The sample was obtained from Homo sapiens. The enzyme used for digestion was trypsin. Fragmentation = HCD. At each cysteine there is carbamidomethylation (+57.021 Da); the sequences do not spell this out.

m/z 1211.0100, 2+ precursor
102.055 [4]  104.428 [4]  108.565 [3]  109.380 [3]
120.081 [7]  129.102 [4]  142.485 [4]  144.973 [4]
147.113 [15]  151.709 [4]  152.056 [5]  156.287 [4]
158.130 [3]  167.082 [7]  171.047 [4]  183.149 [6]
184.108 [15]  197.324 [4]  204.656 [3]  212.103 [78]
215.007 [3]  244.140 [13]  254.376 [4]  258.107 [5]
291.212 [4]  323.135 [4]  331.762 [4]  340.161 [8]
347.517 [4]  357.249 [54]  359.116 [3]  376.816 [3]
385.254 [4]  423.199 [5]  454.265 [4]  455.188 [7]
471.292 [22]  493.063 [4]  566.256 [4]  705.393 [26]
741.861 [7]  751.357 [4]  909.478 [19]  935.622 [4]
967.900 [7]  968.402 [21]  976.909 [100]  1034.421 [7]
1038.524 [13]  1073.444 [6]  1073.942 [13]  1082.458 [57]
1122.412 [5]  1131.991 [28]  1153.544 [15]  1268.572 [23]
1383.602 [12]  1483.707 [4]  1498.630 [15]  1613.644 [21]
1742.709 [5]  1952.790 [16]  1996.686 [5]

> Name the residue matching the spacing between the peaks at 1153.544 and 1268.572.
It works out to 115.028, which fits aspartate (D) (residue mass 115.027).

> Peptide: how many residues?
21 residues long.

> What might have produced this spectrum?
  (carb)-DVPNPNQDDDDDEGFSFNPLK, high

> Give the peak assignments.
| m/z | ion |
|---|---|
| 147.113 | y1 |
| 357.249 | y3 |
| 471.292 | y4 |
| 705.393 | y6 |
| 909.478 | y8 |
| 1038.524 | y9 |
| 1153.544 | y10 |
| 1268.572 | y11 |
| 1383.602 | y12 |
| 1498.630 | y13 |
| 1613.644 | y14 |
| 976.909 | y17^2+ |
| 1082.458 | y19^2+ |
| 1131.991 | y20^2+ |
| 258.107 | b2 |
| 566.256 | b5 |
| 129.102 | y1-H2O |
| 454.265 | y4-NH3 |
| 967.900 | y17-H2O^2+ |
| 968.402 | y17-NH3^2+ |
| 1073.444 | y19-H2O^2+ |
| 1073.942 | y19-NH3^2+ |
| 184.108 | int PN-CO |
| 212.103 | int PN |
| 340.161 | int PNQ |
| 423.199 | int PNPN |
| 455.188 | int PNQD |
| 102.055 | Imm-E |
| 120.081 | Imm-F |

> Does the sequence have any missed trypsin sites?
No site was missed.

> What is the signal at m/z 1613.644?
m/z 1613.644 corresponds to y14, i.e. the last 14 residues (DDDDDEGFSFNPLK), charge 1+.

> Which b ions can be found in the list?
b2 and b5.

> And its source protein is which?
Nuclear cap-binding protein subunit 1 (NCBP1, Q09161), residues 523 to 543.